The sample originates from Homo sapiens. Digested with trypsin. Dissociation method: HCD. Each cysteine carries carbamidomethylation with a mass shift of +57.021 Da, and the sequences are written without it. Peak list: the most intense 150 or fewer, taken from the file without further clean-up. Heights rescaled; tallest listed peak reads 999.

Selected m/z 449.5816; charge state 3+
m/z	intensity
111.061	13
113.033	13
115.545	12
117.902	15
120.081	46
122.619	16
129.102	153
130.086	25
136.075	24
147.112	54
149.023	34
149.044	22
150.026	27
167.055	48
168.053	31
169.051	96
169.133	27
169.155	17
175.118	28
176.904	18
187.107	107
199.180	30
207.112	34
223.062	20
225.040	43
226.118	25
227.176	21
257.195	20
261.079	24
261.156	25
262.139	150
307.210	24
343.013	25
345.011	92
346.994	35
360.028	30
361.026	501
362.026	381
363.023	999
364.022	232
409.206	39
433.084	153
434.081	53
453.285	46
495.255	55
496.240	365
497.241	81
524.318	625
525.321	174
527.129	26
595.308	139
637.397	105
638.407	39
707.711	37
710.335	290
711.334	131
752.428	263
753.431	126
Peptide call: KPVAGALDVSFN(+0.98)K (99%)
Precursor error: -0.9 ppm
Bond coverage: 8 of 12
From protein: COP9 signalosome complex subunit 8 (COPS8, Q99627)
Residues: 166-178
Organism: Homo sapiens
Order not shown by the fragments: K1-G5
Ions assigned: 120.081 [imm(F)]; 129.102 [y1-18]; 130.086 [y1-17]; 147.112 [y1]; 187.107 [internal VS]; 262.139 [y2]; 307.210 [b3-18]; 409.206 [y3]; 453.285 [b5]; 496.240 [y4]; 497.241 [y4 isotope]; 524.318 [b6]; 525.321 [b6 isotope]; 595.308 [y5]; 637.397 [b7]; 710.335 [y6]; 711.334 [y6 isotope]; 752.428 [b8]; 753.431 [b8 isotope]